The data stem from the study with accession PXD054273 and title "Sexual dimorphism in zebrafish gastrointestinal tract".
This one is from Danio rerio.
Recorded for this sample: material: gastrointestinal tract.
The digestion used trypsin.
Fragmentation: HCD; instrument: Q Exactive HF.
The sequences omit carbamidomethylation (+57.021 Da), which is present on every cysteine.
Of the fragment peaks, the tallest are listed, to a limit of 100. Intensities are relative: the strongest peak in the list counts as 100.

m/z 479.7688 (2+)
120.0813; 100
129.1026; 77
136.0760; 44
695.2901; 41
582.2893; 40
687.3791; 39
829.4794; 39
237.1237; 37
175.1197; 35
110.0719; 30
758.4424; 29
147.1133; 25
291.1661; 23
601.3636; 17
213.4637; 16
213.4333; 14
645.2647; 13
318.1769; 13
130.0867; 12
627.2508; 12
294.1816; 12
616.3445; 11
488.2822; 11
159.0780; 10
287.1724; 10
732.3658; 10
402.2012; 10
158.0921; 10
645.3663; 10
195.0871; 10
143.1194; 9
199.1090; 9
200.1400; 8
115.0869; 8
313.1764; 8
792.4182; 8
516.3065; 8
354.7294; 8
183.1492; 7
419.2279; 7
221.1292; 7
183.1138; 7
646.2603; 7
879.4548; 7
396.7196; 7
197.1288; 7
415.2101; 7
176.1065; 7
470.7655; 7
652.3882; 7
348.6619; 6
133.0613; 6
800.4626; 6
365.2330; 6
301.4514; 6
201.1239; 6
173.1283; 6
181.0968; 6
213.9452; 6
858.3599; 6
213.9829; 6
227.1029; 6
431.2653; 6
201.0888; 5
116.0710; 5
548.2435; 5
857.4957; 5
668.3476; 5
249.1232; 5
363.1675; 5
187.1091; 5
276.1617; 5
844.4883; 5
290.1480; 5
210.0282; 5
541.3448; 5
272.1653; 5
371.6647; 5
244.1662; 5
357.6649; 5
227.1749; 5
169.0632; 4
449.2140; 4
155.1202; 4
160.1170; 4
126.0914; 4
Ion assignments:
- 147.11: y1
- 318.18: y3
- 431.27: y4
- 616.34: y6
- 687.38: y7
- 800.46: y8
- 857.50: y9
- 159.08: b2
- 272.17: b3
- 129.10: y1-H2O
- 130.09: y1-NH3
- 244.17: a3
- 470.77: p-H2O++
ID: TGIANALGNK (probable, 90%)
Theoretical neutral mass: 957.5243 Da
Matched intensity: 20%
Bonds covered: 7 of 9
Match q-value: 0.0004